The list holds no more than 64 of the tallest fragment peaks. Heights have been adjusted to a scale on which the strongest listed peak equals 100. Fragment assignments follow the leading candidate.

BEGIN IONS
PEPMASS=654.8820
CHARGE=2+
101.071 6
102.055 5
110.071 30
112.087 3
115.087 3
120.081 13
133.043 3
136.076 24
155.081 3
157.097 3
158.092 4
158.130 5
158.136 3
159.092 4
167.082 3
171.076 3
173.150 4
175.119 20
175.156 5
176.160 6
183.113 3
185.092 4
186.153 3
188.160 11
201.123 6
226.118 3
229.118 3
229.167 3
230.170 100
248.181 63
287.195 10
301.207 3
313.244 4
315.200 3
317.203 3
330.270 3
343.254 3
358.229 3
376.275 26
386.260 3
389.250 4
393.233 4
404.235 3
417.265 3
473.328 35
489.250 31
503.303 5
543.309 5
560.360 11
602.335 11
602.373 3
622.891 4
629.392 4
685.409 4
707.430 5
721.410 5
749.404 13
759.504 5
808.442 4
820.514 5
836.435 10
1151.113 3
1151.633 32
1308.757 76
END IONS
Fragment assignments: 230.170 is cleaved tag; 1308.757 is parent; 473.328 is y2; 489.250 is b3; 376.275 is y1; 120.081 is F immonium; 749.404 is b5; 560.360 is y3; 602.335 is b4; 836.435 is b6; 287.195 is b1; 820.514 is y5; 721.410 is a5; 707.430 is y4; 808.442 is a6
Peptide candidates:
* (tmt)-GSDLFSPK(tmt) | 99%
PTMs: a TMT 6/10/11-plex tag on the N-terminus and a TMT 6/10/11-plex tag on K8 | Calculated monoisotopic mass: 1307.7491 Da | Precursor mass error: +0.3 ppm | Explained intensity: 51% | Bond coverage: 6 of 7 | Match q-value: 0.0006 | Order not fixed by the main ion series: S2-D3

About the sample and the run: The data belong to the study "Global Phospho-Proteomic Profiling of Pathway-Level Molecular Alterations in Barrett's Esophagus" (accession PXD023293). Species: Homo sapiens. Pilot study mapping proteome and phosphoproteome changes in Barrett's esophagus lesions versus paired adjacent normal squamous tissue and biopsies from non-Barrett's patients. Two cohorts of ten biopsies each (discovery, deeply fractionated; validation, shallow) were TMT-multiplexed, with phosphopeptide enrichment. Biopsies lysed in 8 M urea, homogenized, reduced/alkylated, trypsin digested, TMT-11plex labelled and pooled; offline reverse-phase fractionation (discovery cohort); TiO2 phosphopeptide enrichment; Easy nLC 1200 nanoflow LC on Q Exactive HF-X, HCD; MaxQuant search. Sample conditions: material: esophageal biopsy; multiplexed: Barrett's esophagus, paired adjacent normal and non-Barrett's control biopsies. enzyme=trypsin. Instrument of acquisition: Q Exactive HF-X. Fragment peaks have been charge-reduced to 1+ wherever their charge could be determined.